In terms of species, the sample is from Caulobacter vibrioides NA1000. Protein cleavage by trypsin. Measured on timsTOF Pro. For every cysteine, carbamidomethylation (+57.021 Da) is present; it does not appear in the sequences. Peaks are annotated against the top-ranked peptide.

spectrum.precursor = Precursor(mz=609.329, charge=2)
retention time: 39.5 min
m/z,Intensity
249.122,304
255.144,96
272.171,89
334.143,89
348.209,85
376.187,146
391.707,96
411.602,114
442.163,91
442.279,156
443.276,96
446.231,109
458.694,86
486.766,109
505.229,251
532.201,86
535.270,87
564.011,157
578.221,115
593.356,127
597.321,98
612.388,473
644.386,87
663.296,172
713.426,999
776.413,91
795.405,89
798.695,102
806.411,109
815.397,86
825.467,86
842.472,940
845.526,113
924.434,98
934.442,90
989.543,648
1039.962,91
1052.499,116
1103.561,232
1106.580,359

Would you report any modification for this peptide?
No, none.

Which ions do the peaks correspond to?
272.171 is y2 | 442.279 is y4 | 612.388 is y6 | 713.426 is y7 | 842.472 is y8 | 989.543 is y9 | 376.187 is b3 | 505.229 is b4 | 663.296 is b6 | 255.144 is y2-NH3 | 348.209 is y7-H2O++ | 486.766 is y9-NH3++ | 815.397 is b8-H2O

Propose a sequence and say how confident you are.
IDFETGLGLPR [99%]

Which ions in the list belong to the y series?
y2, y4, y6, y7, y8 and y9.

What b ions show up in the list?
b3, b4 and b6.

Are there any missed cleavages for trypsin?
There are none.

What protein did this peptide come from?
TonB-dependent outer membrane receptor ChvT (chvT, A0A0H3CCA6), residues 969 to 979.